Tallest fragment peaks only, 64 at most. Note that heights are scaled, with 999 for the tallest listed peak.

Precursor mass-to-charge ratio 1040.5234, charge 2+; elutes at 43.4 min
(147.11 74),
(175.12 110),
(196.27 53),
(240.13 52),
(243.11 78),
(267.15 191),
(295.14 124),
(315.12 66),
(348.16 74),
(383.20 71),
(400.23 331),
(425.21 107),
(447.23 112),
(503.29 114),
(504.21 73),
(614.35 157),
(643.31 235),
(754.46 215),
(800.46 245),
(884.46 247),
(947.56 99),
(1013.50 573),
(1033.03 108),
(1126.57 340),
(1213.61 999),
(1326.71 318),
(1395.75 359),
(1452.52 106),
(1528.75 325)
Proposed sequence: FFGSLDSLSIEQINEPQR, probability 99%
Molecular formula: C92H142N24O31
Mass error: +2.4 ppm
Matched intensity: 65%
Bonds covered: 10 of 17
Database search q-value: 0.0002
Order not shown by the fragments: G3-L5, D6-S7, Q12-I13, N14-E15, P16-Q17
Fragment annotation: 175.12 is y1, 400.23 is y3, 643.31 is y5, 884.46 is y7, 1013.50 is y8, 1126.57 is y9, 1213.61 is y10, 1326.71 is y11, 1528.75 is y13, 295.14 is b2, 383.20 is y3-NH3, 267.15 is a2

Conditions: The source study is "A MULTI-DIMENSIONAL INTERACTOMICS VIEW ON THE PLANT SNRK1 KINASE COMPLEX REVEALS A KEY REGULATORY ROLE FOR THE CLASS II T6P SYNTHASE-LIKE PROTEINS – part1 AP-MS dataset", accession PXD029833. Taxonomy: Arabidopsis thaliana. For digestion, trypsin was used.